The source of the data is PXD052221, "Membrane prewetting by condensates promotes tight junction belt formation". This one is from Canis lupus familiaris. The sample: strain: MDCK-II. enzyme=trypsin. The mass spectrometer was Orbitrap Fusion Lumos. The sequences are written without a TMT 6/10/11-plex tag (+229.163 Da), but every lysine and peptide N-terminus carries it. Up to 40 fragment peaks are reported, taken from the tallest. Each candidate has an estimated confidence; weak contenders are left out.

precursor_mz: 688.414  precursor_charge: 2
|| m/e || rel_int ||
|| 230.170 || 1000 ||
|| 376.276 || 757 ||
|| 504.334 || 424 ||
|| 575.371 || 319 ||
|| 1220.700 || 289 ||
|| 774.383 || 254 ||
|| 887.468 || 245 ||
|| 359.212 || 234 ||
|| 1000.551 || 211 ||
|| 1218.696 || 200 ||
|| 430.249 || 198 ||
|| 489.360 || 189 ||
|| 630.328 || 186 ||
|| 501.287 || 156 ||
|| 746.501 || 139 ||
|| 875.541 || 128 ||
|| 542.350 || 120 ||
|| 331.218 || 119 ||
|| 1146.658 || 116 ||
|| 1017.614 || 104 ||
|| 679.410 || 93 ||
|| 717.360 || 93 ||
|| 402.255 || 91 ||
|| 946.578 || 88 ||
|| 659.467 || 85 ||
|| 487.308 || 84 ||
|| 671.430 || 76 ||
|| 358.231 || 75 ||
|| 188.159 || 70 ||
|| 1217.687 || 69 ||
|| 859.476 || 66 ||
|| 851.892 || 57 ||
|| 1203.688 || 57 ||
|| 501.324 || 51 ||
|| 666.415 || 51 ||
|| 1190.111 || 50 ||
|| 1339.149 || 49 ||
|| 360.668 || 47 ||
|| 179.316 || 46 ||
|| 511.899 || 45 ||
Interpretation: EAAESGIIK - 99%
Modifications: only the fixed ones; Chemical formula: C55[13C]8H108N12[15N]2O19; Theoretical neutral mass: 1374.8124 Da; Intensity explained: 66%; Cleavages seen: 8 of 8; From protein: Protein MON2 homolog (MON2, A0A8C0RCC8)
Labelled peaks: {"tag ion": 230.170, "a1": 331.218, "b1": 359.212, "y1": 376.276, "a2": 402.255, "b2": 430.249, "y2": 489.360, "b3": 501.287, "b4": 630.328, "y4": 659.467, "parent-H2O 2+": 679.410, "b5": 717.360, "y5": 746.501, "b6": 774.383, "a7": 859.476, "y6": 875.541, "b7": 887.468, "y7": 946.578, "b8": 1000.551, "y8": 1017.614}